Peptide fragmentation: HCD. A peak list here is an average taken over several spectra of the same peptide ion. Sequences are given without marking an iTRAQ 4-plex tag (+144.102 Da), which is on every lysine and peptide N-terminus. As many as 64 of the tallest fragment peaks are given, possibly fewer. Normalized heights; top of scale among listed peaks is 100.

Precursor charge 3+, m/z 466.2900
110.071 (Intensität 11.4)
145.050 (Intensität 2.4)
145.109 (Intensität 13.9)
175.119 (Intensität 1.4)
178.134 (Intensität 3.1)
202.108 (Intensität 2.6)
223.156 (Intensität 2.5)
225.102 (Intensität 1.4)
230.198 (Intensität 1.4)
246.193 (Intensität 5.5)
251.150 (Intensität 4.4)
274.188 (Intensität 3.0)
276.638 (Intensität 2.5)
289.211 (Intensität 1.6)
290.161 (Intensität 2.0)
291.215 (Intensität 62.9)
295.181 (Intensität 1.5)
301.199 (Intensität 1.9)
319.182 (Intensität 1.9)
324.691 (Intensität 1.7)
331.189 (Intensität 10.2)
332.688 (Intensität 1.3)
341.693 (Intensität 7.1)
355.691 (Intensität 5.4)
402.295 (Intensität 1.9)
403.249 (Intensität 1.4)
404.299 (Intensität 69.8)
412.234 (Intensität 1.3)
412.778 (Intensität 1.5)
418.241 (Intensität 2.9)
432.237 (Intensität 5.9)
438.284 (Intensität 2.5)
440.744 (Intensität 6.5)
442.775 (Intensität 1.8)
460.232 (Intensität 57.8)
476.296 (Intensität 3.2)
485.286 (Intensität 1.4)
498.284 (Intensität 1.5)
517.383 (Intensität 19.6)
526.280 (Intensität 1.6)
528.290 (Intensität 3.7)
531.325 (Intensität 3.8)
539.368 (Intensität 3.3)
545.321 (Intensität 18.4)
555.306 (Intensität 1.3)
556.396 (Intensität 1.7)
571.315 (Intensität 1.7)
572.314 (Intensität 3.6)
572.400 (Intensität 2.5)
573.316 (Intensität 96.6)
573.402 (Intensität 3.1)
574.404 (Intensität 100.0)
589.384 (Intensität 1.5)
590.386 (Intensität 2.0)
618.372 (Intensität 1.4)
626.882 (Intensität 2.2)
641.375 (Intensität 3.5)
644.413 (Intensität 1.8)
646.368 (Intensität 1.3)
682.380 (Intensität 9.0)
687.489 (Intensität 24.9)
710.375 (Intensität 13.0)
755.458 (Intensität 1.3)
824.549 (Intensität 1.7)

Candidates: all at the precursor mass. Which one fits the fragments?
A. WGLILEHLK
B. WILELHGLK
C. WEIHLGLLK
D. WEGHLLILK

Which one? C, WEIHLGLLK.

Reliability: 99%
Ions assigned:
ion	m/z
y1 +K	291.22
y2 +L	404.30
y3 +L	517.38
y4 +G	574.40
y5 +L	687.49
y6 +H	824.55
y6^2	412.78
b1 +W	331.19
b2 +E	460.23
b3 +I	573.32
b4 +H	710.38
b4^2	355.69
b5^2 +L	412.23
b6^2 +G	440.74
y1-17	274.19
y4-18	556.40
b3-18	555.31
a2	432.24
a3	545.32
a4	682.38
internal-IH-28	223.16
internal-IH	251.15
imm(H)	110.07
tag ion	145.11